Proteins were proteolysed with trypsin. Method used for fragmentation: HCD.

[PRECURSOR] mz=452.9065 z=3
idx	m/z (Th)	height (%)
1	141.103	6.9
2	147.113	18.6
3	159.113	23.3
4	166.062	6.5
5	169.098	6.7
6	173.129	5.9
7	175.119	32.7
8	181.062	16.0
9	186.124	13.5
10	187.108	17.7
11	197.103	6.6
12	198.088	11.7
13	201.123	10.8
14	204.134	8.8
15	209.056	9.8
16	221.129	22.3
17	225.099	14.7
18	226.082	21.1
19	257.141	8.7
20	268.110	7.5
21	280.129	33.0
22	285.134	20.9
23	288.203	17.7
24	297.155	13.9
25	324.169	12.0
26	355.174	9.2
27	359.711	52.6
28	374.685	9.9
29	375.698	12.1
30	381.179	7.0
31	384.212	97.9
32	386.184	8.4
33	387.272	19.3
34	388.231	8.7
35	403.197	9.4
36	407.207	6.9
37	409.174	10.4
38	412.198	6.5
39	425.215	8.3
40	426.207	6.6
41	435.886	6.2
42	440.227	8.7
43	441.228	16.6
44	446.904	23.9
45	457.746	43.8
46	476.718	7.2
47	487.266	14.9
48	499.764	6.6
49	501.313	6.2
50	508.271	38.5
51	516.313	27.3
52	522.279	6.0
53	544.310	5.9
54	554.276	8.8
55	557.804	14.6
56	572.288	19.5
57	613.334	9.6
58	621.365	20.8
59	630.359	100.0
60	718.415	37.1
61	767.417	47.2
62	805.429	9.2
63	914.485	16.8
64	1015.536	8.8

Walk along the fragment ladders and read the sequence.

Given a precursor m/z of 452.9065 and a charge of 3+, the neutral mass equals 1355.698 Da.

Beginning at water plus a proton (19.018), read the y ions from the C-terminus:
y1 175.119: +156.101 = R
y2 288.203: +113.084 = L/I
y3 387.272: +99.069 = V
y4 516.313: +129.041 = E
y5 630.359: +114.046 = N
y6 767.417: +137.058 = H
y7 914.485: +147.068 = F
y8 1015.536: +101.051 = T
The gap from the last y ion to the whole peptide (MH+) is 341.17, which corresponds to an unassigned stretch

The steps fix <341.17>TFHNEVLR, where a mass stands for residues that they leave open. L = Leu or Ile.

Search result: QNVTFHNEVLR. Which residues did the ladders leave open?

341.17: QNV, 341.170 by calculation
The peptide's calculated mass is 1355.695 Da.

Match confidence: 0.99
Assignments: 630.359 y5 | 384.212 y6^2+ | 767.417 y6 | 457.746 y7^2+ | 508.271 y8^2+ | 175.119 y1 | 516.313 y4 | 446.904 parent-H2O^3+ | 226.082 b2-NH3 | 285.134 int(FH) | 572.288 b5-H2O | 387.272 y3 | 288.203 y2 | 914.485 y7 | 225.099 b2-H2O | 557.804 y9^2+ | 375.698 y6-NH3^2+ | 324.169 b3-H2O | 201.123 int(VT) | 613.334 y5-NH3 | 355.174 b6-H2O^2+ | 1015.536 y8 | 257.141 int(FH-CO) | 386.184 int(TFH) | 425.215 b4-H2O | 476.718 b8-H2O^2+ | 412.198 b7-H2O^2+ | 173.129 int(VT-CO)